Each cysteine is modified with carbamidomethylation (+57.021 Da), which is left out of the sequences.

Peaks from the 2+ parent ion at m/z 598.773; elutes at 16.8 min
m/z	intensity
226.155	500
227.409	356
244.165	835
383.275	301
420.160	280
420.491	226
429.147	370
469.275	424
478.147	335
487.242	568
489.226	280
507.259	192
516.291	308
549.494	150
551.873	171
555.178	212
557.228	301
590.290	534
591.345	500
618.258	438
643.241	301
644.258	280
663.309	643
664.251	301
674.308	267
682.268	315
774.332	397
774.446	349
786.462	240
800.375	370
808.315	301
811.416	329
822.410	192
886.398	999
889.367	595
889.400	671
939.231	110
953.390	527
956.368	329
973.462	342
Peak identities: 226.155 = y2-H2O, 244.165 = y2, 664.251 = b5-H2O, 682.268 = b5, 822.410 = y8-CH4SO, 886.398 = y8, 953.390 = b8
Candidate: FYSHM[+15.9949]GVDPK (confidence 0.90)
PTMs: oxidation on M5
Formula: C54H77N13O16S
Monoisotopic mass: 1195.5332 Da
Explained intensity: 24%
Source protein: Multimodular transpeptidase-transglycosylase PBP 1A (pbp1A, A0A0H3C701)
Residues the ladder does not order: F1-Y2, S3-M5, G6-D8, P9-K10

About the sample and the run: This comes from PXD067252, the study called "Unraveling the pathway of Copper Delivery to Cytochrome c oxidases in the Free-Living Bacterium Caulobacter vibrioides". Source species: Caulobacter vibrioides NA1000. The sample: strain: NA1000; material: whole cells. Digest: trypsin. Acquired on timsTOF Pro.